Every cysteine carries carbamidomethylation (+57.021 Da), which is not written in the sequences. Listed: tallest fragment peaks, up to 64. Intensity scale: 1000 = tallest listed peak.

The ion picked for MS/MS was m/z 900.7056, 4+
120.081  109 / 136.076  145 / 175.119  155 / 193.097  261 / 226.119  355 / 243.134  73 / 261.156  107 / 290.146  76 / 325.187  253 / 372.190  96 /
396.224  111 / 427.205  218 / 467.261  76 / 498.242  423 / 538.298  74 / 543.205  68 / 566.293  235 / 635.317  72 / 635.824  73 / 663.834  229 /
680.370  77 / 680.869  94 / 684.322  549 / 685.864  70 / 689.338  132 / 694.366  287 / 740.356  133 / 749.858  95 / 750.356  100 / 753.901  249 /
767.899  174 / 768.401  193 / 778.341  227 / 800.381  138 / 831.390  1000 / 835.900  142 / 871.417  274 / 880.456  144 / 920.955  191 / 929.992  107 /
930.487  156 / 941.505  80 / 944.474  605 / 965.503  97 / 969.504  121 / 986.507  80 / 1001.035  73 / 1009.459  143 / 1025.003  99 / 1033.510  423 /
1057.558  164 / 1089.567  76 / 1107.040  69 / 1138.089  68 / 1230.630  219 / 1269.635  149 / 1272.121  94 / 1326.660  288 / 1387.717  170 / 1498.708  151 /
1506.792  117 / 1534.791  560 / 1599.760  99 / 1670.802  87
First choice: VTVEHPDKLE[-18.0106]EKFPQVAATGDGPDIIFWAHDR (confidence 25%); else VTVEHPDKLEE[-18.0106]KFPQVAATGDGPDIIFWAHDR (confidence 25%); else VTVEHPD[-18.0106]KLEEKFPQVAATGDGPDIIFWAHDR (confidence 25%)
Localization is not certain.
Measured neutral mass: 3598.793 Da
Explained peaks, assuming the first:
m/z 120.081: F immonium
m/z 175.119: y1
m/z 226.119: internal-PQ
m/z 290.146: y2
m/z 325.187: internal-PQV
m/z 396.224: internal-PQVA
m/z 427.205: y3
m/z 467.261: internal-PQVAA
m/z 498.242: y4
m/z 538.298: a5
m/z 566.293: b5
m/z 635.317: y10++
m/z 635.824: y10++ isotope
m/z 663.834: y11++
m/z 684.322: y5
m/z 689.338: y19+++
m/z 694.366: b12++
m/z 749.858: y13++
m/z 750.356: y13++ isotope
m/z 767.899: b13++
m/z 768.401: b13++ isotope
m/z 800.381: y14++
m/z 831.390: y6
m/z 835.900: y15++
m/z 871.417: y16++
m/z 880.456: b15++
m/z 920.955: y17++
m/z 929.992: b16++
m/z 930.487: b16++ isotope
m/z 944.474: y7
m/z 965.503: b17++
m/z 1001.035: b18++
m/z 1025.003: y19-NH3++
m/z 1033.510: y19++
m/z 1057.558: y8
m/z 1107.040: y20++
m/z 1269.635: y10
m/z 1272.121: b24++
m/z 1326.660: y11
m/z 1387.717: b12
m/z 1498.708: y13
m/z 1506.792: a13
m/z 1534.791: b13
m/z 1599.760: y14
m/z 1670.802: y15

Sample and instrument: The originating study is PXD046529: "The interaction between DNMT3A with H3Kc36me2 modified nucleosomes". Taxonomy: Homo sapiens. Sample conditions: material: recombinant DNMT3A1 (1-427) in complex with H3Kc36me2 nucleosomes; treatment: EDC/sulfo-NHS cross-linking; extract: gel bands above DNMT3A1 1-427, tryptic digest. The protease used was trypsin. Acquisition was done on Orbitrap Fusion Lumos.